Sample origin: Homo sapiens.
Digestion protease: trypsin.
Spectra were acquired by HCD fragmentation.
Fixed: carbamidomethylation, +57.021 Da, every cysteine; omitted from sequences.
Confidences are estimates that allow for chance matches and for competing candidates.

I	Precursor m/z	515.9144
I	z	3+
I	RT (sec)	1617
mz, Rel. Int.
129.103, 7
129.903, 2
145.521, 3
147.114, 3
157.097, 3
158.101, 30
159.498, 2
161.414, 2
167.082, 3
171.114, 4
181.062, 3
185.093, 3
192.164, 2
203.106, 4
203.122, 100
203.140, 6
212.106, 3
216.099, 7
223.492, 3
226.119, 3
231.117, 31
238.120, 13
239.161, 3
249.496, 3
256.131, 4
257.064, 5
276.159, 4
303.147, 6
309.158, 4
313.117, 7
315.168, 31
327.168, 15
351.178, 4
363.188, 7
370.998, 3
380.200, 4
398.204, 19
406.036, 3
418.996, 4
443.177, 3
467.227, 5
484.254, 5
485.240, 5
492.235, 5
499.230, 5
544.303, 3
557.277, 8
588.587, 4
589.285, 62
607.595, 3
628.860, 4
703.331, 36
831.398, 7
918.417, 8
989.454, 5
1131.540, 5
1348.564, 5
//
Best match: MVPSAAASQNPESEK
Match probability: 99%
Modified residues: none; Calculated monoisotopic mass: 1544.7141 Da; Bond coverage: 11 of 14; Protein: Serine protease FAM111A (FAM111A, Q96PZ2); Residues: 272-286; Organism: Homo sapiens; Measured neutral mass: 1544.721 Da; Residues the ladder does not order: M1-V2, P3-S4
Assignments: a2 at 203.122; y5 at 589.285; y6 at 703.331; b2 at 231.117; internal-PSAAA at 398.204; internal-PSAA at 327.168; internal-PSA-H2O at 238.120; y8 at 918.417; b6 at 557.277; y3 at 363.188; internal-SQ at 216.099; y7 at 831.398; y1-H2O at 129.103; y11 at 1131.540; y9 at 989.454; y4 at 492.235; internal-PSAAAS at 485.240; internal-PSA at 256.131; y2 at 276.159; internal-PESE at 443.177; y1 at 147.114; internal-PS-H2O at 167.082; internal-PS-CO at 157.097; internal-NP at 212.106; internal-PS at 185.093